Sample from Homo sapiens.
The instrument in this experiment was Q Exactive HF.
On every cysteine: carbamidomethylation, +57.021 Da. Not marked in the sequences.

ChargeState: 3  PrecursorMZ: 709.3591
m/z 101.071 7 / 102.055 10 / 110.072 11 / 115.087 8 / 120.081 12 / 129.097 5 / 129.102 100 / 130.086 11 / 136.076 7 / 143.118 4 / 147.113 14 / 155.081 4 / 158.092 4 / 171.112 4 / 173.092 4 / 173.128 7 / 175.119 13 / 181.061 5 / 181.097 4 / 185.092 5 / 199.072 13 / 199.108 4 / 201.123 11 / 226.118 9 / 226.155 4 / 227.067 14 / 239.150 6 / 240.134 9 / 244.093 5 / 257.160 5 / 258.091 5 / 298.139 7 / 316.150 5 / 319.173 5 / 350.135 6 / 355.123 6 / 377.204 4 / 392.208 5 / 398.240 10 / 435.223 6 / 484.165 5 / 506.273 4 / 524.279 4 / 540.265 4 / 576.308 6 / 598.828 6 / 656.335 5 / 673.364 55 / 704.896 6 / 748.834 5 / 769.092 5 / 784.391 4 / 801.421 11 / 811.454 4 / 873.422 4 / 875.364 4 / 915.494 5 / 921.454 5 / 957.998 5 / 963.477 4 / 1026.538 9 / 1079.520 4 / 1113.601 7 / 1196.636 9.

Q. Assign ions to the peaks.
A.
101.071,Q immonium
120.081,F immonium
158.092,y1-NH3
173.128,a2
175.119,y1
201.123,b2
298.139,b3-H2O
316.150,b3
319.173,y3
350.135,int(SDF)
392.208,y8-H2O 2+
576.308,b5
598.828,y12-H3PO4 2+
656.335,y7-NH3
673.364,y7
784.391,y8-NH3
801.421,y8
915.494,b8-H3PO4
957.998,y18-H3PO4 2+
963.477,y17 2+
1113.601,y11
1196.636,y12-H3PO4

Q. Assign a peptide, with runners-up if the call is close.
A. ISDFLQKT(ph)PSKQPGSIGSR [95%]

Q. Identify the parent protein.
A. TBC1 domain family member 9B (TBC1D9B, Q66K14), residues 390 to 408.

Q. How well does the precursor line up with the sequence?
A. The calculated m/z is 709.3596, so the error is -0.7 ppm.

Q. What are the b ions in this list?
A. b2, b3 and b5.